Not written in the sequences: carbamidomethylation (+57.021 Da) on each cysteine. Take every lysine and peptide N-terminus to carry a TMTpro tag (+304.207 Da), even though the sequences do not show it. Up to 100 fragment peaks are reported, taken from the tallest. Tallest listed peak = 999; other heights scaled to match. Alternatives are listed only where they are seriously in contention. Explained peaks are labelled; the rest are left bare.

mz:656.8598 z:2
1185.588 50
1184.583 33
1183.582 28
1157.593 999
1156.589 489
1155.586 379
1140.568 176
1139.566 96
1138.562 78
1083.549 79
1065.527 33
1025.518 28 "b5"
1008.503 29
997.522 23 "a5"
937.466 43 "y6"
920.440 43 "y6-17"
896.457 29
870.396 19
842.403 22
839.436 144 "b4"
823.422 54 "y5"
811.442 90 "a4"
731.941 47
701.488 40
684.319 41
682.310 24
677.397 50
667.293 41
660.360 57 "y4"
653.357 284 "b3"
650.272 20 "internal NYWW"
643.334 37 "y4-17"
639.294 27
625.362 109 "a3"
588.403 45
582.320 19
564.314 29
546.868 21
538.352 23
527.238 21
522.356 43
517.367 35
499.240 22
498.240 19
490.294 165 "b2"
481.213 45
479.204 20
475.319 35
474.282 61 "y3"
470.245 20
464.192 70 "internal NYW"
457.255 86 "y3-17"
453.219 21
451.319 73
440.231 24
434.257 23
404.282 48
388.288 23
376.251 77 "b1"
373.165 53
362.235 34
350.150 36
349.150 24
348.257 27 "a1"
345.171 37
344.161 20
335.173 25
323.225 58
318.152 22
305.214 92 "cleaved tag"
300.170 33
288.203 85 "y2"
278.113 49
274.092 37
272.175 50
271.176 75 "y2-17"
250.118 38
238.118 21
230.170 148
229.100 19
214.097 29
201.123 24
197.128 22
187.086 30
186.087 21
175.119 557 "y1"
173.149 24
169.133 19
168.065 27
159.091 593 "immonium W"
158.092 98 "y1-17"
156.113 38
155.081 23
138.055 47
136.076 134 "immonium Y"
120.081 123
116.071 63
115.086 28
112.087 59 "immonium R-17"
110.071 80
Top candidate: ANYWWLR - 99%
PTMs: only the fixed ones; Formula: C58[13C]7H90N14[15N]2O13; Theoretical neutral mass: 1311.7049 Da; Precursor mass error: +0.1 ppm; Explained intensity: 40%; Taxon: Homo sapiens; Measured neutral mass: 1311.705 Da

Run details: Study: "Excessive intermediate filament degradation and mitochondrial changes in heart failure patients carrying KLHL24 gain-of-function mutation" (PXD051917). Sample from Homo sapiens. Protease used: trypsin. Acquisition: HCD on Orbitrap Exploris 480.